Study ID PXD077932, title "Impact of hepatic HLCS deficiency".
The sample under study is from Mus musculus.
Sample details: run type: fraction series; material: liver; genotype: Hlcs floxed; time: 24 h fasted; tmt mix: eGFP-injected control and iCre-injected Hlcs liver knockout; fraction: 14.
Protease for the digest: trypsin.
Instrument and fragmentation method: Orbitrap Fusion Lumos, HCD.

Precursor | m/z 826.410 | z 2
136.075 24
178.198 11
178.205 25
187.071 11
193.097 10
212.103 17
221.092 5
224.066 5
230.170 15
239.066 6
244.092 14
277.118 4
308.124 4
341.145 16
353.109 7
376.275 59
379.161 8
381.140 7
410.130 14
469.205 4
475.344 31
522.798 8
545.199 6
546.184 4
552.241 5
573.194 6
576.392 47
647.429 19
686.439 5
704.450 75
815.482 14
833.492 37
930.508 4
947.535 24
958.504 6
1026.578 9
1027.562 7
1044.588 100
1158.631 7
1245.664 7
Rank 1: GEGYSNPNEGATVK(tmt), probability 0.99
Bonds covered: 12 of 13
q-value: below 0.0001
From protein: Peptidyl-prolyl cis-trans isomerase FKBP5 (Fkbp5, Q64378)
Location: 156-169
Organism: Mus musculus
Observed mass: 1650.805 Da
Residues whose order the peaks leave open: G1-E2
Peak identities: 136.075 [Y immonium] | 187.071 [b2] | 193.097 [internal-GY-CO] | 212.103 [internal-NP] | 221.092 [internal-GY] | 230.170 [whole tag] | 244.092 [b3] | 308.124 [internal-GYS] | 341.145 [internal-PNE] | 376.275 [y1] | 469.205 [internal-PNEGA] | 475.344 [y2] | 522.798 [y8(2+)] | 576.392 [y3] | 647.429 [y4] | 686.439 [y5-H2O] | 704.450 [y5] | 815.482 [y6-H2O] | 833.492 [y6] | 930.508 [y7-NH3] | 947.535 [y7] | 1026.578 [y8-H2O] | 1027.562 [y8-NH3] | 1044.588 [y8] | 1158.631 [y9] | 1245.664 [y10]